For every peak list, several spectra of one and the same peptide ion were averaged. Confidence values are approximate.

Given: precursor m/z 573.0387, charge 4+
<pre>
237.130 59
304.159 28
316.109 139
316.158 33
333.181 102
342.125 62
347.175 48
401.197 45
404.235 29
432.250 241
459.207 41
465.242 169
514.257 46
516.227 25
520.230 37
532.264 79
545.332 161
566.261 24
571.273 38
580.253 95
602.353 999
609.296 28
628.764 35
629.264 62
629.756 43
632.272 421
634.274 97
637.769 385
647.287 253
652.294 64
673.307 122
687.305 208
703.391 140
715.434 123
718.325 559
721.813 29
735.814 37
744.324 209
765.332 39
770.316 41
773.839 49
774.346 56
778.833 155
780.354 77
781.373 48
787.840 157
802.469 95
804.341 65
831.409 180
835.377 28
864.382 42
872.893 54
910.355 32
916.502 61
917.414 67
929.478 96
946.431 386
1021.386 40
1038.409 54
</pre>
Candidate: HVQSAEQHNQDVNSLGLVSAR (near certain, 99%)
Elemental formula: C94H153N33O34
Theoretical neutral mass: 2288.1258 Da
Intensity explained: 53%
Cleavages seen: 14 of 20
Order not shown by the fragments: H1-V2, Q3-E6, S19-R21
Matched peaks: 237.130 -> b2, 316.158 -> y3-NH3, 333.181 -> y3, 347.175 -> b3-H2O, 432.250 -> y4, 459.207 -> b8 2+, 516.227 -> b9 2+, 545.332 -> y5, 580.253 -> b10 2+, 602.353 -> y6, 628.764 -> b11-H2O 2+, 629.264 -> b11-NH3 2+, 629.756 -> b11-NH3 2+ isotope, 634.274 -> b6-H2O, 637.769 -> b11 2+, 652.294 -> b6, 687.305 -> b12 2+, 715.434 -> y7, 735.814 -> b13-NH3 2+, 744.324 -> b13 2+, 778.833 -> b14-H2O 2+, 780.354 -> b7, 787.840 -> b14 2+, 802.469 -> y8, 835.377 -> b15-H2O 2+, 864.382 -> b16-NH3 2+, 872.893 -> b16 2+, 916.502 -> y9, 917.414 -> b8

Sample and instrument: Sample origin: Zea mays. These are CID spectra.